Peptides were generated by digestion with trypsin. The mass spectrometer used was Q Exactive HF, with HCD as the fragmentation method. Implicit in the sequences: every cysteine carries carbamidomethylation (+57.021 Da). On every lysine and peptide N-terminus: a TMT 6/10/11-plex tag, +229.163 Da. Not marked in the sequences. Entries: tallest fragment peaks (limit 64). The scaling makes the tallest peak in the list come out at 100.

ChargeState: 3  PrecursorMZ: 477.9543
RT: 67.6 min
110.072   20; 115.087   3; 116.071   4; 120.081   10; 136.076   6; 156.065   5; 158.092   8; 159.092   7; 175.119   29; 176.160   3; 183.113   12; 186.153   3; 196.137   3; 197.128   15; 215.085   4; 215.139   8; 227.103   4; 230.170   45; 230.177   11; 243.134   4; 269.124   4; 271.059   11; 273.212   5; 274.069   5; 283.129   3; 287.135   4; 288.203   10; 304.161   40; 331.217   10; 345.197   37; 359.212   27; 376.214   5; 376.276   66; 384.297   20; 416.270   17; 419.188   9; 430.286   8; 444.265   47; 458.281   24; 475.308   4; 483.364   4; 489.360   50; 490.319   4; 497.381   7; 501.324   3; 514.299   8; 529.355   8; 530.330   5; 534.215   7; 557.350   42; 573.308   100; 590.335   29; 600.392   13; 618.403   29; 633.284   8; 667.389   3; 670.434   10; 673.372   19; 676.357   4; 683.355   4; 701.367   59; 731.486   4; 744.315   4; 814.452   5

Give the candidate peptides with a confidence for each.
{"EVDQIELK": "confident"}

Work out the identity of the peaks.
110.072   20 unknown; 115.087   3 unknown; 116.071   4 unknown; 120.081   10 unknown; 136.076   6 unknown; 156.065   5 unknown; 158.092   8 unknown; 159.092   7 unknown; 175.119   29 unknown; 176.160   3 unknown; 183.113   12 unknown; 186.153   3 unknown; 196.137   3 unknown; 197.128   15 unknown; 215.085   4 unknown; 215.139   8 internal-IE-CO; 227.103   4 unknown; 230.170   45 intact tag; 230.177   11 unknown; 243.134   4 internal-IE; 269.124   4 unknown; 271.059   11 unknown; 273.212   5 unknown; 274.069   5 unknown; 283.129   3 unknown; 287.135   4 unknown; 288.203   10 unknown; 304.161   40 unknown; 331.217   10 a1; 345.197   37 unknown; 359.212   27 b1; 376.214   5 unknown; 376.276   66 y1; 384.297   20 unknown; 416.270   17 unknown; 419.188   9 unknown; 430.286   8 a2; 444.265   47 unknown; 458.281   24 b2; 475.308   4 unknown; 483.364   4 unknown; 489.360   50 y2; 490.319   4 unknown; 497.381   7 unknown; 501.324   3 unknown; 514.299   8 unknown; 529.355   8 unknown; 530.330   5 unknown; 534.215   7 unknown; 557.350   42 unknown; 573.308   100 b3; 590.335   29 unknown; 600.392   13 y3-H2O; 618.403   29 y3; 633.284   8 unknown; 667.389   3 unknown; 670.434   10 unknown; 673.372   19 a4; 676.357   4 unknown; 683.355   4 b4-H2O; 701.367   59 b4; 731.486   4 y4; 744.315   4 unknown; 814.452   5 b5